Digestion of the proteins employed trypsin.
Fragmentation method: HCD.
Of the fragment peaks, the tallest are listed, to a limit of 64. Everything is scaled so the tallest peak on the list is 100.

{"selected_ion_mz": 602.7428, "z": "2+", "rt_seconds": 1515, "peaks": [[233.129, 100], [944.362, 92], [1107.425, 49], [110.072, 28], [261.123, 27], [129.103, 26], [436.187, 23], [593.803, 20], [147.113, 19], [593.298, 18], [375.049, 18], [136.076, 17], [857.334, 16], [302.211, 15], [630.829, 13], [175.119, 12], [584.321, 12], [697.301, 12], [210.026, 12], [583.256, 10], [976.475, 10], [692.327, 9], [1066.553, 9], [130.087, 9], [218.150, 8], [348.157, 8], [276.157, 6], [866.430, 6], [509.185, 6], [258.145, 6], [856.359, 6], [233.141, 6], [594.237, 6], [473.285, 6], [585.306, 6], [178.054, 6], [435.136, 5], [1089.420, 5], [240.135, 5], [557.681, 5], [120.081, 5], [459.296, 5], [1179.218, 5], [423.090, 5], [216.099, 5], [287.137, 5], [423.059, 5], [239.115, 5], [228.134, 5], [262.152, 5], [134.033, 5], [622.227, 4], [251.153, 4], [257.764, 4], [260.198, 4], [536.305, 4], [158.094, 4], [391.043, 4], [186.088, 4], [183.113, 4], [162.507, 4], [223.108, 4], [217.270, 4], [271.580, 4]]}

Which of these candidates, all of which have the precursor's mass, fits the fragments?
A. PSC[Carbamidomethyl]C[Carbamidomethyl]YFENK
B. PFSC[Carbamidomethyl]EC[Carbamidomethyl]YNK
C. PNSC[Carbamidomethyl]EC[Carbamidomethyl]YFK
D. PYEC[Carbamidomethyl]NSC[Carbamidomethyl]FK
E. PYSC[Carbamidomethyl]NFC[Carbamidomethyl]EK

It's E: PYSC[Carbamidomethyl]NFC[Carbamidomethyl]EK.

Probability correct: 0.99
Annotation:
120.081 immonium F
129.103 y1-H2O+
130.087 y1-NH3+
136.076 immonium Y
147.113 y1+
233.129 a2+
258.145 y2-H2O+
261.123 b2+
276.157 y2+
348.157 b3+
436.187 y3+
509.185 int SC[Carbamidomethyl]NF
583.256 y4+
594.237 parent-NH3++
622.227 b5+
697.301 y5+
857.334 y6+
944.362 y7+
1089.420 y8-H2O+
1107.425 y8+